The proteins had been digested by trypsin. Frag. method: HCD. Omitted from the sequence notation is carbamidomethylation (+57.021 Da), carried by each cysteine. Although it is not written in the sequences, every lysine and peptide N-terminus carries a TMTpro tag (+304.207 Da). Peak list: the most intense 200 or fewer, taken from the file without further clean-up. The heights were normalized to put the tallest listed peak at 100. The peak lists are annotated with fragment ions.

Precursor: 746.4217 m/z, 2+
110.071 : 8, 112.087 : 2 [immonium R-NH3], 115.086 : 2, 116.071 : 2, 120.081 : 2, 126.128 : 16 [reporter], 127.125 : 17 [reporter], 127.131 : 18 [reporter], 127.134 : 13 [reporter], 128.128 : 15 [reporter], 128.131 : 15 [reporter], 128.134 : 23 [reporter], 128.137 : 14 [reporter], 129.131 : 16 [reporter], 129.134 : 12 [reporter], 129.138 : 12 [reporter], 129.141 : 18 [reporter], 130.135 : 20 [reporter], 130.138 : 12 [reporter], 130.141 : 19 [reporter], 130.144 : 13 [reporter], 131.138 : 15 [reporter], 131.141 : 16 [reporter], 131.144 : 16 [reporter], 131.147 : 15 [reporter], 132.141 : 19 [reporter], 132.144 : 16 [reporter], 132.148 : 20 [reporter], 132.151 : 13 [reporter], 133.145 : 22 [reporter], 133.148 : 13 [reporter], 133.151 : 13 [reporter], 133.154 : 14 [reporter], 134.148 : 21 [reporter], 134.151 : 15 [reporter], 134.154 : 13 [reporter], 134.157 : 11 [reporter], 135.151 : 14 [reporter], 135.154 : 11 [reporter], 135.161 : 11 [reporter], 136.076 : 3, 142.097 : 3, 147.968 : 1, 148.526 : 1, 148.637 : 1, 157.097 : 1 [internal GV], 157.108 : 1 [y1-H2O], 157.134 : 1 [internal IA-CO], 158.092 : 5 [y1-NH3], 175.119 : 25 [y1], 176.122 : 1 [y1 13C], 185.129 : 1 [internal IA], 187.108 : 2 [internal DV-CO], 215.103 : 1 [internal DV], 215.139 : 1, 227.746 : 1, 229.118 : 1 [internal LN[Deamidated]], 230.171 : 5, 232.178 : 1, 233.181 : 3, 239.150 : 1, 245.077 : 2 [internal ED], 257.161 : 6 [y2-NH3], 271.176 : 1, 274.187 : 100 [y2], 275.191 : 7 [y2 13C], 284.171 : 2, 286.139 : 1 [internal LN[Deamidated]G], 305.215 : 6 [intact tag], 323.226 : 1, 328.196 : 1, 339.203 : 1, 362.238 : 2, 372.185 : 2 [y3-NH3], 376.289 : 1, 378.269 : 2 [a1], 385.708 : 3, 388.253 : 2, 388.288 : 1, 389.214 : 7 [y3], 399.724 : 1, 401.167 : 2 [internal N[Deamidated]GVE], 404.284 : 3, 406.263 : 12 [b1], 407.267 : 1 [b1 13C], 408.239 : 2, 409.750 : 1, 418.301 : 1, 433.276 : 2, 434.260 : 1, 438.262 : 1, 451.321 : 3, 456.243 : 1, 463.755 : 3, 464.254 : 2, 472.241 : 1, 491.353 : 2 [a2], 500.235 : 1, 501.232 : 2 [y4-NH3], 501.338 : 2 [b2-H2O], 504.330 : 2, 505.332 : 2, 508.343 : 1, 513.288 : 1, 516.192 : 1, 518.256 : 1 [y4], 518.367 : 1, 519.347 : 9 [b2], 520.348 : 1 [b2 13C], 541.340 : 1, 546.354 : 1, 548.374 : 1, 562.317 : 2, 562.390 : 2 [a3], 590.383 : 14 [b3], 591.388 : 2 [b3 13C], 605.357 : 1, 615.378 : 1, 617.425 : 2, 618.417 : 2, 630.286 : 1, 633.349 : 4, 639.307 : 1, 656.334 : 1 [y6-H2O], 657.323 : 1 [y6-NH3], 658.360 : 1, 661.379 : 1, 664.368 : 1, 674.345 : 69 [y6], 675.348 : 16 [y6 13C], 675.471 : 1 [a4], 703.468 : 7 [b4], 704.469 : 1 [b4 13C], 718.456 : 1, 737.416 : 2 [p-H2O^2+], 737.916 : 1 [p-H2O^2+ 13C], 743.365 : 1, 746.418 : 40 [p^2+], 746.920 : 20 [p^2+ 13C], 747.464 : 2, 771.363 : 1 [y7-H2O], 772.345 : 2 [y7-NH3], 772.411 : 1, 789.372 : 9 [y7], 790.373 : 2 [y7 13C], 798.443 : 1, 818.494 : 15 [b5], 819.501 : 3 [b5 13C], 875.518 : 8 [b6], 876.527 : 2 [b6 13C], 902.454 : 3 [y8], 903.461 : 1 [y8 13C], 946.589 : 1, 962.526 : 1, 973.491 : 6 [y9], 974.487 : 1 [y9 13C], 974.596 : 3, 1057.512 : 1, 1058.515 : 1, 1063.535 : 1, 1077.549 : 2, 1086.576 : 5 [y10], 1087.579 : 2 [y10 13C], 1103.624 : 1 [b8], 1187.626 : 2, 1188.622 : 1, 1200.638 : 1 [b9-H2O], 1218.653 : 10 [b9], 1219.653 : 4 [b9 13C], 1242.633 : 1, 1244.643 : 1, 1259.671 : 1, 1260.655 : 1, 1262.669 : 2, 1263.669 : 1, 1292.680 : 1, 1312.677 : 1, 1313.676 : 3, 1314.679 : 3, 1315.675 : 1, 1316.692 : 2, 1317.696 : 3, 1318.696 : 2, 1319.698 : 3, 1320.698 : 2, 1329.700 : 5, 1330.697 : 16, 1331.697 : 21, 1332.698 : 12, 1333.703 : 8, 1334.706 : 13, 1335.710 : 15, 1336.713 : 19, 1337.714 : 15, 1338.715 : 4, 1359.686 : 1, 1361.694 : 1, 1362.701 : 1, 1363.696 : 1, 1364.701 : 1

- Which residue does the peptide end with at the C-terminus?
  Arginine, i.e. R.

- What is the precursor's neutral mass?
  Take the m/z, subtract 1.00728, multiply what remains by 2, and you get 1490.829 Da.

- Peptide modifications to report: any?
  Yes. Modification entry: deamidation on N5.

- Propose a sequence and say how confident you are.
  TIALN[Deamidated]GVEDVR
How sure: very high

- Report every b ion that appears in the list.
  b1, b2, b3, b4, b5, b6, b8 and b9.

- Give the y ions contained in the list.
  y1, y2, y3, y4, y6, y7, y8, y9 and y10.

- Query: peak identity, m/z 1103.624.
  The peak at m/z 1103.624 belongs to b8, i.e. the first 8 residues (TIALNGVE), charge 1+.

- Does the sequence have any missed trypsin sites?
  Zero.